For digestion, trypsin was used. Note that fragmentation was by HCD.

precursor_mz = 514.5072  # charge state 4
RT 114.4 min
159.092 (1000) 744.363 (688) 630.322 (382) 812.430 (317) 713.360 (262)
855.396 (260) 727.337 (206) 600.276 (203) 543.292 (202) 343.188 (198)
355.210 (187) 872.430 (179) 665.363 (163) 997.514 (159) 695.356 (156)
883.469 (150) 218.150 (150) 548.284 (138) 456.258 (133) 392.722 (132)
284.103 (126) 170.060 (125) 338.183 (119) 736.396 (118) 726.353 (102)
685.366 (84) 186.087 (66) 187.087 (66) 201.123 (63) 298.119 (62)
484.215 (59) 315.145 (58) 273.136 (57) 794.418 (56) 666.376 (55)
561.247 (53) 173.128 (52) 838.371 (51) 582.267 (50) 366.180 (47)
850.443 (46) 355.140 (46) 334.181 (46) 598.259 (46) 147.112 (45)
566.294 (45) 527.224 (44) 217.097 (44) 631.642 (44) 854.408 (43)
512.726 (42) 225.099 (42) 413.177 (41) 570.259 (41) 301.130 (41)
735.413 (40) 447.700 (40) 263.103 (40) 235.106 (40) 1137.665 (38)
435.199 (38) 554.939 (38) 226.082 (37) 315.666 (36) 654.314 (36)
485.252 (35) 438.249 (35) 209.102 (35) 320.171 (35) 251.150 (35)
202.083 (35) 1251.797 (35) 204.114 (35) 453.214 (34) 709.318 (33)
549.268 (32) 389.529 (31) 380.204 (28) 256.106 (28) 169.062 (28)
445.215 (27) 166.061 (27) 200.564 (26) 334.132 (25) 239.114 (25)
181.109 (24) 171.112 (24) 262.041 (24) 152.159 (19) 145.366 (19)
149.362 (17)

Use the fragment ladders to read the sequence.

Precursor record: m/z 514.5072 | charge 4+ | neutral mass 2054.000 Da.

y series, C-terminal residue first, counted from water plus a proton (19.018):
y1 147.112: +128.094 = K
y2 218.150: +71.038 = A
y3 355.210: +137.060 = H
y4 456.258: +101.048 = T
y5 543.292: +87.034 = S
y6 630.322: +87.030 = S
y7 744.363: +114.041 = N
y8 872.430: +128.067 = Q
The last y ion falls 1182.58 short of MH+, which corresponds to a gap, left open

We read the b series from the N-terminus, starting from a proton (1.007):
b2 263.103: +262.096 = maybe D + F, or M + M; order not shown
b 600.276: +337.173 = a gap, left open
b 713.360: +113.084 = L/I
b 812.430: +99.070 = V
b 883.469: +71.039 = A
b 997.514: +114.045 = N

From b 997.514, y 872.430 and the neutral mass: 186.07 = W

The steps fix (262.096 Da)(337.173 Da)LVANWQNSSTHAK, where a mass stands for residues that they leave open. L stands for leucine or isoleucine, which have the same mass.

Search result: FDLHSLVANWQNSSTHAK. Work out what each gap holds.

FD weighs 262.095, for the gap of 262.096.
LHS weighs 337.175, for the gap of 337.173.
Its calculated mass is 2053.997 Da, and the precursor gives 2054.000.

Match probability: 99%
Annotated peaks: imm W 159.092, y7 744.363, y6 630.322, b7 812.430, b6 713.360, y8-17 855.396, y7-17 727.337, b5 600.276, y5 543.292, y3 355.210, y8 872.430, b9 997.514, b6-18 695.356, b8 883.469, y2 218.150, y4 456.258, y3-17 338.183, y7-18 726.353, a6 685.366, int(AN) 186.087, y2-17 201.123, int(WQ) 315.145, int(NW-28) 273.136, b7-18 794.418, b5-18 582.267, int(DLH) 366.180, y1 147.112, y8-18 854.408, int(HS) 225.099, int(SSTH) 413.177, int(NW) 301.130, b2 263.103, a2 235.106, y6^2 315.666, y4-18 438.249, int(HA) 209.102, int(LH) 251.150, int(NS) 202.083, int(TH) 239.114, int(HA-28) 181.109, int(VA) 171.112